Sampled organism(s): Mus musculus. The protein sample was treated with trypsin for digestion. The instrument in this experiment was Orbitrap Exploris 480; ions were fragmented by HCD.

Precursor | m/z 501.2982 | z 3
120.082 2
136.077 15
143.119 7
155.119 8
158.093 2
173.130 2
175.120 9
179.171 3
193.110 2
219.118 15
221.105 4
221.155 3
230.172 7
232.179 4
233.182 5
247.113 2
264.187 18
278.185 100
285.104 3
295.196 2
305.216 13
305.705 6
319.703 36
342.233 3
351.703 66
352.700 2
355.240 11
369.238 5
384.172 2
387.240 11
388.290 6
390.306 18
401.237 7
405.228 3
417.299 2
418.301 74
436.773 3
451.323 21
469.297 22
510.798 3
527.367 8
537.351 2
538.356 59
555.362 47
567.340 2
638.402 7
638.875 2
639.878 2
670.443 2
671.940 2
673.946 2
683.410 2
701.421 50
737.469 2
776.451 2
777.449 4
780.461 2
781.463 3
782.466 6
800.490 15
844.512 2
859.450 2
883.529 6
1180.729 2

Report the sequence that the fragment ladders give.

The uncharged mass of the precursor at m/z 501.2982 (3+) is 1500.873 Da.

y ions in order from the C-terminus, measured from water plus a proton (19.018):
y1 451.323: +432.305 = K(+304.21)
y2 538.356: +87.033 = S
y3 701.421: +163.065 = Y
y4 800.490: +99.069 = V
Step from the last y ion to MH+: 701.39 = residues left unassigned

Start at 1.007 (a proton) and follow the b series from the N-terminus:
b1 418.301: +417.294 = L/I with the terminal +304.21
b2 555.362: +137.061 = H

b 555.362 plus y 800.490 differs from the neutral mass plus two protons by 147.04 = M(+15.99)

Matched to (+304.21)-IHM(+15.99)VYSK(+304.21), 1500.862 Da calc. The ladders do not distinguish L from I.

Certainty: almost certain
Peak labels: 136.077: immonium Y | 219.118: int M(+15.99)V-CO | 247.113: int M(+15.99)V | 278.185: b_2(2+) | 285.104: int HM(+15.99) | 305.216: tag ion | 351.703: b_3(2+) | 384.172: int HM(+15.99)V | 390.306: a_1 | 401.237: b_4(2+) | 418.301: b_1 | 451.323: y_1 | 527.367: a_2 | 537.351: b_2-H2O | 538.356: y_2 | 555.362: b_2 | 638.402: b_3-CH4SO | 683.410: y_3-H2O | 701.421: y_3 | 737.469: b_4-CH4SO | 800.490: y_4 | 883.529: y_5-CH4SO